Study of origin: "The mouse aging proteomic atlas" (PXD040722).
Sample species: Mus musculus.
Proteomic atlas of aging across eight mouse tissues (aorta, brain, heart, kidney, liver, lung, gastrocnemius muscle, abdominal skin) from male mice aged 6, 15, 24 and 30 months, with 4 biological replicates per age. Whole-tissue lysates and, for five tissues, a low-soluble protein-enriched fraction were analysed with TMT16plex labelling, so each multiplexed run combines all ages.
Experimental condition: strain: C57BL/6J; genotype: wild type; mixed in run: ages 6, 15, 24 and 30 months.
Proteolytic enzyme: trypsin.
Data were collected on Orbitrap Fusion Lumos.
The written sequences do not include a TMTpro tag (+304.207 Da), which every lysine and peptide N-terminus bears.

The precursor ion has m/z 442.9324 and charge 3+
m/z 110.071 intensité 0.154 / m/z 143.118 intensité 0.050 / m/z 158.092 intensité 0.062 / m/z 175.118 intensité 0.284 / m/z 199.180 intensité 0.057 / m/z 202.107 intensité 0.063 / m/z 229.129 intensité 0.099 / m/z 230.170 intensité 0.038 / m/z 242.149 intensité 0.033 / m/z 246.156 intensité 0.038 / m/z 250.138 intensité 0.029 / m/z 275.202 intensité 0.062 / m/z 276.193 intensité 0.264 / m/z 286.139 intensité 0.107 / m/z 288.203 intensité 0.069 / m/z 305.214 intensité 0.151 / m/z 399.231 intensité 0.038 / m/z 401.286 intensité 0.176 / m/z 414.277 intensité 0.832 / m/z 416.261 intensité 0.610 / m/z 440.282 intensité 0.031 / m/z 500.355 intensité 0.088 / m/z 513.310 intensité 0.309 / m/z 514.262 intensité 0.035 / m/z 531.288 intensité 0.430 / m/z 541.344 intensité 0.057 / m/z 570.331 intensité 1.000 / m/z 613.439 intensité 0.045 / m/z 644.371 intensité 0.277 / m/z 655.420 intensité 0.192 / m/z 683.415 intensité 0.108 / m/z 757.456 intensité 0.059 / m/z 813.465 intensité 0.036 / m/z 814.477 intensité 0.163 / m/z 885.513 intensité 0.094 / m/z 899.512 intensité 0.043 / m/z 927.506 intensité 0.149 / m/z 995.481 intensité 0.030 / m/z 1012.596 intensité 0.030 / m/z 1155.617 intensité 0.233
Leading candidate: HAGLLDGLAR
ID confidence: 0.99
Lower-ranked matches: none in contention
Molecular formula: C52[13C]7H100N16[15N]2O16; Calculated monoisotopic mass: 1325.7740 Da; Error: +1.0 ppm; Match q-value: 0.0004; Protein's organism: Mus musculus; Measured neutral mass: 1325.775 Da; Order taken from the database: G7-L8
Fragment ions:
110.071: immonium H
158.092: y1-NH3
175.118: y1
229.129: y2-NH3
242.149: AGL internal
246.156: y2
286.139: LDG internal
305.214: whole tag
399.231: y4-NH3
414.277: a1
416.261: y4
513.310: b2
514.262: y5-NH3
531.288: y5
570.331: b3
644.371: y6
655.420: a4
683.415: b4
757.456: y7
814.477: y8
885.513: y9